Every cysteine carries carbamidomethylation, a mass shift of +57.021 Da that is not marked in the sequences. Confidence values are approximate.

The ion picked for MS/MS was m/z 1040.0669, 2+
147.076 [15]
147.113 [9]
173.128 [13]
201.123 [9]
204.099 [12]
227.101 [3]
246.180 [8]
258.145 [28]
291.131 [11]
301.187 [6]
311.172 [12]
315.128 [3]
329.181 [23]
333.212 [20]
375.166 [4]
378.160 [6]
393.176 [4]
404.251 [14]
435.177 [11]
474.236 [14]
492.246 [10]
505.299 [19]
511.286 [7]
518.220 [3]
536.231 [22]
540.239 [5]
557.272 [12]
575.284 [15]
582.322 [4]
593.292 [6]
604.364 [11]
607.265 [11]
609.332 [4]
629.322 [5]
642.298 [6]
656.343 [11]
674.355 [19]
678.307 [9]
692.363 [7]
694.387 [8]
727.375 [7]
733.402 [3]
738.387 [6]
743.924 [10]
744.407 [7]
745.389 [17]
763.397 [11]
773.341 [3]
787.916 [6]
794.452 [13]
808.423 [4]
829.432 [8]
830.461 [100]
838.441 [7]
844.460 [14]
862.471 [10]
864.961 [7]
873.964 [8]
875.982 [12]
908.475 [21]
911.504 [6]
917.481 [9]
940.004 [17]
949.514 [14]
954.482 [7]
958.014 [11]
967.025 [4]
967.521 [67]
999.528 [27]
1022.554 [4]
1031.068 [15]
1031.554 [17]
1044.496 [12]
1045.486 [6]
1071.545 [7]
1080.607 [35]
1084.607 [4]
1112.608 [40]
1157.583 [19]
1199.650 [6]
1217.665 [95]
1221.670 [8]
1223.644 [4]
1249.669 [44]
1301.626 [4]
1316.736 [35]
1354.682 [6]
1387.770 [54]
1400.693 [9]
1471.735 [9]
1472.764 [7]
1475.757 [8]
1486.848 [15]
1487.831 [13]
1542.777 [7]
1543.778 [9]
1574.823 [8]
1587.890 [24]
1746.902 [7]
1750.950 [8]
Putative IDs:
1. SLGAYTVAVHLHPEVTASVK, 99%
Modifications: none; Formula: C94H151N25O28; Monoisotopic mass: 2078.1160 Da; Error: +1.5 ppm; Intensity explained: 78%; Backbone bonds with an ion: 18 of 19; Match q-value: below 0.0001; Protein: Large ribosomal subunit protein bL9 (rplI, Q0RAR7); Location: 123-142; Observed mass: 2078.119 Da
Annotation: 147.113 y1, 246.180 y2, 333.212 y3, 404.251 y4, 505.299 y5, 604.364 y6, 733.402 y7, 830.461 y8, 967.521 y9, 1080.607 y10, 1217.665 y11, 609.332 y11++, 1316.736 y12, 1387.770 y13, 694.387 y13++, 1486.848 y14, 743.924 y14++, 1587.890 y15, 794.452 y15++, 1750.950 y16, 875.982 y16++, 911.504 y17++, 940.004 y18++, 201.123 b2, 258.145 b3, 329.181 b4, 492.246 b5, 593.292 b6, 692.363 b7, 763.397 b8, 862.471 b9, 999.528 b10, 1112.608 b11, 1249.669 b12, 1475.757 b14, 738.387 b14++, 1574.823 b15, 787.916 b15++, 838.441 b16++, 1746.902 b17, 873.964 b17++, 917.481 b18++, 967.025 b19++, 949.514 y9-H2O, 1199.650 y11-H2O, 311.172 b4-H2O, 474.236 b5-H2O, 575.284 b6-H2O, 674.355 b7-H2O, 745.389 b8-H2O, 844.460 b9-H2O, 829.432 b16-H2O++, 864.961 b17-H2O++, 908.475 b18-H2O++, 958.014 b19-H2O++, 173.128 a2, 301.187 a4, 1221.670 a12, 1031.068 p-H2O++, 1031.554 p-NH3++, 227.101 int PE, 393.176 int GAYT

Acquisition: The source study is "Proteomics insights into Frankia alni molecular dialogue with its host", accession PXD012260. The sample was taken from Frankia alni ACN14a. Recorded for this sample: strain: ACN14a. Proteolysis was carried out with trypsin. The experiment used Q Exactive as its mass spectrometer.